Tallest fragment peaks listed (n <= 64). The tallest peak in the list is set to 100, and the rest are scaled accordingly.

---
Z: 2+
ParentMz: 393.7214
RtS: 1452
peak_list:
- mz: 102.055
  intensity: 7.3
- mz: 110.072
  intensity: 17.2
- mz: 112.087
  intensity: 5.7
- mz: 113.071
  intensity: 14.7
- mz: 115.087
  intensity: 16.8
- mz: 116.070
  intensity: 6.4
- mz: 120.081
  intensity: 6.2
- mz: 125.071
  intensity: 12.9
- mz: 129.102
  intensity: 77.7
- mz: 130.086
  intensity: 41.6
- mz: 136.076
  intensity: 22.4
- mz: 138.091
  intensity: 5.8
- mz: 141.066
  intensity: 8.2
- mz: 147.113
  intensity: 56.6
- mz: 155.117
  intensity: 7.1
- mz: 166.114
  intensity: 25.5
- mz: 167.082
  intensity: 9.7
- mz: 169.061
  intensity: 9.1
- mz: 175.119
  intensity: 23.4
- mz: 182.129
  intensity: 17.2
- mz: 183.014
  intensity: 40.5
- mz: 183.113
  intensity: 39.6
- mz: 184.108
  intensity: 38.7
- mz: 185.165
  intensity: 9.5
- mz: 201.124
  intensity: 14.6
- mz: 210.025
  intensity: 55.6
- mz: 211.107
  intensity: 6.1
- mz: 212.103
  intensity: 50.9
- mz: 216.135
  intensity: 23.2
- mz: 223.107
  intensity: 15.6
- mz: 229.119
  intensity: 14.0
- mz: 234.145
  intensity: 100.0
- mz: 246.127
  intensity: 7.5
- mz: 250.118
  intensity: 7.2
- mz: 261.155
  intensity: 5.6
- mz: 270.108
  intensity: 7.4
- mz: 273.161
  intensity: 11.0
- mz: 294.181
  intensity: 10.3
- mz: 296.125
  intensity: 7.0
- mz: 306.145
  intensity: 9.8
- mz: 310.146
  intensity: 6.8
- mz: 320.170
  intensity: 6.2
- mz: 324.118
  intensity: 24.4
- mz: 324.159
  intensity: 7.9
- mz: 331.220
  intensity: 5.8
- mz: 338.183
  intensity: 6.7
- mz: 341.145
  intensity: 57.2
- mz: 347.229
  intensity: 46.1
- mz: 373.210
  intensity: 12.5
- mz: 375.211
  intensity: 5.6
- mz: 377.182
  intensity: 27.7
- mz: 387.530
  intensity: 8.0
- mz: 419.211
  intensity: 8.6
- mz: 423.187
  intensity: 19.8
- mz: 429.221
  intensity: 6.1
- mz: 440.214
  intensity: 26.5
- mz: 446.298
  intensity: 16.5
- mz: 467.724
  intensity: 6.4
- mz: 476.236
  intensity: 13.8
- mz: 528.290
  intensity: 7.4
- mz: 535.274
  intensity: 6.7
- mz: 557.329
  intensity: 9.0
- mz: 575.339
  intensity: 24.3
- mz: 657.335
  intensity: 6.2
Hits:
- [Delta:H(2)C(2)]-ANEVISK (90%)
Calculated mass: 785.4283 Da | Observed mass: 785.428 Da | Order not shown by the fragments: A1-N2
Ions assigned: y1 +K = 147.11; y2 +S = 234.15; y3 +I = 347.23; y4 +V = 446.30; y5 +E = 575.34; b2 +[Delta:H(2)C(2)]-AN = 212.10; b3 +E = 341.15; b4 +V = 440.21; y1-H2O = 129.10; y1-NH3 = 130.09; y2-H2O = 216.14; y5-H2O = 557.33; b3-NH3 = 324.12; b4-NH3 = 423.19; a2 = 184.11; internal-IS-H2O = 183.11; internal-IS = 201.12; internal-EV-H2O = 211.11; internal-EV = 229.12; immonium E = 102.06

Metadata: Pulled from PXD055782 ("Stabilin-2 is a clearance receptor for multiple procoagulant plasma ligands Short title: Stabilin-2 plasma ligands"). In terms of species, the sample is from Homo sapiens. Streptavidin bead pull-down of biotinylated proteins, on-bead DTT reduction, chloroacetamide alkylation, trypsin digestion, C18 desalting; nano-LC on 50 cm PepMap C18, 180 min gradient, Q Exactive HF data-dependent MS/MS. The sample: material: cultured cells incubated with human plasma; treatment: human plasma and biotin (TurboID proximity labeling); extract: streptavidin pull-down of biotinylated proteins. Protein digestion was performed with trypsin. Ions fragmented via HCD.